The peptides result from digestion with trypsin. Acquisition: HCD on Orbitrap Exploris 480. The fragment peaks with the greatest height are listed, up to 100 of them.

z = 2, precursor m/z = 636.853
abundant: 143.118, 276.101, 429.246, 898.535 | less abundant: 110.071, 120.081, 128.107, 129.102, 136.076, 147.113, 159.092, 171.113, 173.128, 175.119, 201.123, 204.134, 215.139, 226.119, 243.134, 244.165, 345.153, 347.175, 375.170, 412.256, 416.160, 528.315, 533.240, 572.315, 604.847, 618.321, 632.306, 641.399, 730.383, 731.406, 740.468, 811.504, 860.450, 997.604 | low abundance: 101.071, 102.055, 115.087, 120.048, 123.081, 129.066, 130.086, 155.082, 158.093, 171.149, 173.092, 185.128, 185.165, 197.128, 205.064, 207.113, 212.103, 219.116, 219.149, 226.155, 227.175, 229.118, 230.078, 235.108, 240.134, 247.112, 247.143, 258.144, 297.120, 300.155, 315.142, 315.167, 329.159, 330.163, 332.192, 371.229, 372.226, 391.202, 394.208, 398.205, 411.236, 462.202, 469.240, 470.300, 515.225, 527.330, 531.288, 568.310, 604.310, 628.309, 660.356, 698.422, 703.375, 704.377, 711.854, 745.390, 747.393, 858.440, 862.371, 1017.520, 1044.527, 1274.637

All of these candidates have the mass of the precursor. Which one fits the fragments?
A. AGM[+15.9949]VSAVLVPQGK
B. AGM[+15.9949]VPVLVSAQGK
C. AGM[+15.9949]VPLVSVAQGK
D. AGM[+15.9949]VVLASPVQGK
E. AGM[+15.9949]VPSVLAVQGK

Answer: A
Matched b and y ions by option: 17 for A, 8 for B, 8 for C, 10 for D and 8 for E.

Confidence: 0.99
Fragment assignments: 101.07 (a2), 129.07 (b2), 129.10 (y1-H2O), 130.09 (y1-NH3), 147.11 (y1), 204.13 (y2), 212.10 (b3-CH4SO), 240.13 (int(VSA-H2O)), 258.14 (int(VSA)), 276.10 (b3), 315.17 (y3-NH3), 332.19 (y3), 347.18 (a4), 371.23 (int(SAVL)), 375.17 (b4), 398.21 (b5-CH4SO), 411.24 (y4-H2O), 429.25 (y4), 462.20 (b5), 469.24 (b6-CH4SO), 515.23 (b6-H2O), 528.32 (y5), 533.24 (b6), 568.31 (b7-CH4SO), 604.31 (a7), 632.31 (b7), 641.40 (y6), 740.47 (y7), 745.39 (b8), 811.50 (y8), 898.54 (y9), 997.60 (y10)